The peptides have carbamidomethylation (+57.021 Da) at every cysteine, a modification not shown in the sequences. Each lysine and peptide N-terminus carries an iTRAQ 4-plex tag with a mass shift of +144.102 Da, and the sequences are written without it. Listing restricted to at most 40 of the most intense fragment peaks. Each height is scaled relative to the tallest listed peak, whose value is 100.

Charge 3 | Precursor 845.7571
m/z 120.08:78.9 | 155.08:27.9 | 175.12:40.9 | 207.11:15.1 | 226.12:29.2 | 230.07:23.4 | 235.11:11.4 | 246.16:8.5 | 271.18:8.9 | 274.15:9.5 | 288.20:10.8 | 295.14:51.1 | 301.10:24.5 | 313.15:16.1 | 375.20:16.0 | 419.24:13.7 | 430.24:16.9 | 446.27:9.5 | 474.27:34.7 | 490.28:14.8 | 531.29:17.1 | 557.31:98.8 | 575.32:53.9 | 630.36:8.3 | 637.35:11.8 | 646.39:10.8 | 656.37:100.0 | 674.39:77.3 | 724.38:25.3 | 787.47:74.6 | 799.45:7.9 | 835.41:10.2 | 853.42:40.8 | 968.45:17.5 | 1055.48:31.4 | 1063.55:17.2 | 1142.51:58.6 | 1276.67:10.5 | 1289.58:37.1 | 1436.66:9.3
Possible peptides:
1) ETVTVLPGASFFSSDESFAMIR (0.99)
Mass error: +0.4 ppm
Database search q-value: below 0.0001
From protein: Succinyl-CoA:3-ketoacid coenzyme A transferase 1, mitochondrial (Oxct1, Q9D0K2)
Residues: 369-390
Residues whose order the peaks leave open: P7-S10
Fragment ions:
120.08,immonium F
155.08,internal PG
175.12,y1
207.11,internal SF-CO
226.12,internal PGA
235.11,internal SF
246.16,a1
271.18,y2-NH3
274.15,b1
288.20,y2
313.15,internal PGAS
375.20,b2
419.24,y3
446.27,a3
474.27,b3
490.28,y4
557.31,b4-H2O
575.32,b4
637.35,y5
646.39,a5
656.37,b5-H2O
674.39,b5
724.38,y6
787.47,b6
835.41,y7-H2O
853.42,y7
968.45,y8
1055.48,y9
1142.51,y10
1289.58,y11
1436.66,y12

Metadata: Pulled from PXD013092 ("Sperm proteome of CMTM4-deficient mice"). The sample derives from Mus musculus. Experimental condition: material: sperm; itraq mix: Cmtm4 knockout and wild type. For digestion, trypsin was used. The mass spectrometer was Q Exactive.